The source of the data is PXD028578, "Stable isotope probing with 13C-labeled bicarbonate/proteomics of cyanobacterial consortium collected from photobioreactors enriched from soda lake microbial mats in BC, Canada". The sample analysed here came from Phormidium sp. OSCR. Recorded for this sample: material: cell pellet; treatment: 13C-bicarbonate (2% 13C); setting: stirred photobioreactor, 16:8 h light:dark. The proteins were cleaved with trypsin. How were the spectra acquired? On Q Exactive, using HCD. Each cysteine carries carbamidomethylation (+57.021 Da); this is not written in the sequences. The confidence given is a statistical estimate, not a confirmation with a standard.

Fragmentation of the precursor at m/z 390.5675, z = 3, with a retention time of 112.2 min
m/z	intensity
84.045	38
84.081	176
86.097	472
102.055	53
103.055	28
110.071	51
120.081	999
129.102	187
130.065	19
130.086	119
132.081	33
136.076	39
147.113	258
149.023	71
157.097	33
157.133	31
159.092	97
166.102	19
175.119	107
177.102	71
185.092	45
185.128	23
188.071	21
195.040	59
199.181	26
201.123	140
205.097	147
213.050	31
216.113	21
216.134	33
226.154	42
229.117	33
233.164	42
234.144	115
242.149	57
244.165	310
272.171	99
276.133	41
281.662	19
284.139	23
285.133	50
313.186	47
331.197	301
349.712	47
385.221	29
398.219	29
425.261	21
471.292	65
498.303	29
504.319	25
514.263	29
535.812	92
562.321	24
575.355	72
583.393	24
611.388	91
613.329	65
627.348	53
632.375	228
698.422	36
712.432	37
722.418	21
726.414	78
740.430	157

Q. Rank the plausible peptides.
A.
#1 VELRDIIPSK (99%)

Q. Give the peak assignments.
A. 86.097 -> Imm-L/I | 331.197 -> y3 | 147.113 -> y1 | 129.102 -> y1-H2O | 84.081 -> Imm-K-NH3 | 201.123 -> a2 | 130.086 -> y1-NH3 | 234.144 -> y2 | 535.812 -> y9^2+ | 726.414 -> b6 | 613.329 -> b5 | 471.292 -> y8^2+ | 102.055 -> Imm-E | 313.186 -> y3-H2O | 84.045 -> Imm-E-H2O | 698.422 -> a6 | 216.134 -> y2-H2O | 229.117 -> b2 | 157.097 -> y3-H2O^2+ | 385.221 -> int. LRD | 514.263 -> int. ELRD | 498.303 -> b4 | 166.102 -> y3^2+

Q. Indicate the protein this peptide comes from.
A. SPFH domain, Band 7 family protein (Osc7112_3497, K9VK37, Phormidium nigroviride), residues 159 to 168.